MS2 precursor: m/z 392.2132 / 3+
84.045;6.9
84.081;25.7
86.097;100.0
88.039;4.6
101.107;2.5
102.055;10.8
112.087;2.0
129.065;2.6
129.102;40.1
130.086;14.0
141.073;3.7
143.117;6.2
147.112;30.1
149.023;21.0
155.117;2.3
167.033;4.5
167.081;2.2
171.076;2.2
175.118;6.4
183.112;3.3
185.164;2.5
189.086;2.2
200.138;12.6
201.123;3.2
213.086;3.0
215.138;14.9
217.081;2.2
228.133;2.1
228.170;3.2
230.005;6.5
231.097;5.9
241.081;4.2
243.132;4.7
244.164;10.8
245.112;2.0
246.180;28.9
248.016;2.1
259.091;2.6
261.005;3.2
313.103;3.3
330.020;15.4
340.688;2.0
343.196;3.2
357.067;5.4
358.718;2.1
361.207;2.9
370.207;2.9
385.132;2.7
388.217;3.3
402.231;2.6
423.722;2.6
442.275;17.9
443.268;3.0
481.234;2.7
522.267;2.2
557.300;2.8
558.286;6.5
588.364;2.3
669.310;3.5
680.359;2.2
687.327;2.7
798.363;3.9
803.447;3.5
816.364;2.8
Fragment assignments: y1 at 147.112, y2 at 246.180, y3 at 361.207, y5 at 588.364, y7++ at 358.718, y8 at 803.447, y8++ at 402.231, b2 at 243.132, y1-H2O at 129.102, y1-NH3 at 130.086, y2-H2O at 228.170, y3-H2O at 343.196, y10-H2O++ at 522.267, a2 at 215.138, internal GA at 129.065, internal ES-CO at 189.086, internal AK at 200.138, internal ES at 217.081, internal EE-CO at 231.097, internal EE-H2O at 241.081, internal EE at 259.091, immonium E-H2O at 84.045, immonium K-NH3 at 84.081, immonium L/I at 86.097, immonium D at 88.039, immonium K at 101.107, immonium E at 102.055
Best hit: LEESGAKVDVK (0.99)
Mass error: -5.4 ppm
Cleavages seen: 7 of 10
Source protein: Multifunctional fusion protein (rplJL, A0A0K2G9H7)
Location: 302-312
Species: Nitrospira moscoviensis

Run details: Species of origin: Nitrospira moscoviensis. Sample conditions: run type: fraction series; strain: M-1; genome: NZ_CP011801.1; material: cells; medium: NOB mineral salts medium with nitrite; setting: membrane bioreactor, steady state; extract: soluble protein fraction, high pH reversed-phase fractionated; fraction: high pH fraction 1. Enzymatic digestion was performed using trypsin. Measurements were performed with Q Exactive as the instrument.